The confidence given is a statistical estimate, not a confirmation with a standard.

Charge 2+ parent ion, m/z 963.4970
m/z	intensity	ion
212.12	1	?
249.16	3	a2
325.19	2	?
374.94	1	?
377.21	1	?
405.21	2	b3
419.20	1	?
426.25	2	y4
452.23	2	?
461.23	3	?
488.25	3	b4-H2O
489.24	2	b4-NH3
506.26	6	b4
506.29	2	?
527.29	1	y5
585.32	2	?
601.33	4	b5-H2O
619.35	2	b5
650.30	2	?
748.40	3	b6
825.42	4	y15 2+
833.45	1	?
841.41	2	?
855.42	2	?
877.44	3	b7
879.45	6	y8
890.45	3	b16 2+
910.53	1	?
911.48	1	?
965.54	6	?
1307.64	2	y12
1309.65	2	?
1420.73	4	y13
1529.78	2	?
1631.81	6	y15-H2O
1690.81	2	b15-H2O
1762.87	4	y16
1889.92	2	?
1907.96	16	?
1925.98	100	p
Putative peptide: YIQTIEEGINTHTHAAK
Chance of being right: 99%
Formula: C84H132N24O28
Explained intensity: 75%
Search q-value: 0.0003
From protein: Supervillin (Svil, Q8K4L3)
Neutral mass: 1924.979 Da
Termini: one end was not made by the enzyme
Order not shown by the fragments: G8-I9, N10-H12, H14-A16

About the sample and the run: The sample was sourced from Mus musculus. Protease used: trypsin. The fragmentation method was CID, and the measurements were made on Q Exactive HF.